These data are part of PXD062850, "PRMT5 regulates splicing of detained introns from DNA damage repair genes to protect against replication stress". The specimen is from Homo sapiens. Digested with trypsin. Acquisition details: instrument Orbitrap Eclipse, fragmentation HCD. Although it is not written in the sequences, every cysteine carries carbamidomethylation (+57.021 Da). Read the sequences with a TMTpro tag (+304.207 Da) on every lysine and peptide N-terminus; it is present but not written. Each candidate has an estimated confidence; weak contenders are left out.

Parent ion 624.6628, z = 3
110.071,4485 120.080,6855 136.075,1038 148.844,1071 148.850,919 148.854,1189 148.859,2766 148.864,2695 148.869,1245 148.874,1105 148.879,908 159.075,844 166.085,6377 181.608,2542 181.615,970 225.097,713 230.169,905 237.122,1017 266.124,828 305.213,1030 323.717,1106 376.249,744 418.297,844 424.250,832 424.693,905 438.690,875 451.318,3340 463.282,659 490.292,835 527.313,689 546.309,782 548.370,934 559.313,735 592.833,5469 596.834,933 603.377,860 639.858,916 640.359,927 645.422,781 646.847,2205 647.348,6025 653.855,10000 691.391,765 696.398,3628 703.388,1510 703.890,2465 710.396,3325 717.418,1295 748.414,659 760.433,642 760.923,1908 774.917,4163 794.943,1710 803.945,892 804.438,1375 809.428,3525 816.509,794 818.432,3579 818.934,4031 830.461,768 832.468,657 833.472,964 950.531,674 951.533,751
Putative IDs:
1. ASLDRPFTNLESAF, confident
PTMs: only the fixed ones
Chemical formula: C78[13C]7H131N19[15N]2O26
Monoisotopic mass: 1870.9750 Da
Bonds covered: 11 of 13
Protein match: Dolichyl-diphosphooligosaccharide--protein glycosyltransferase subunit 2 (RPN2, P04844)
Protein positions: 39-52
Protein's organism: Homo sapiens
Stretches of unproven order: L3-D4, P6-F7
Ion assignments:
653.855	b(9)++
120.080	F immonium
166.085	y(1)
774.917	b(11)++
818.934	b(12)++ 13C
818.432	b(12)++
809.428	b(12)-H2O++
710.396	b(10)++
305.213	tag ion
237.122	y(2)
548.370	a(3)
596.834	b(8)++
424.250	b(5)++
546.309	b(7)++
830.461	b(5)-NH3
691.391	b(4)
376.249	b(1)
463.282	b(2)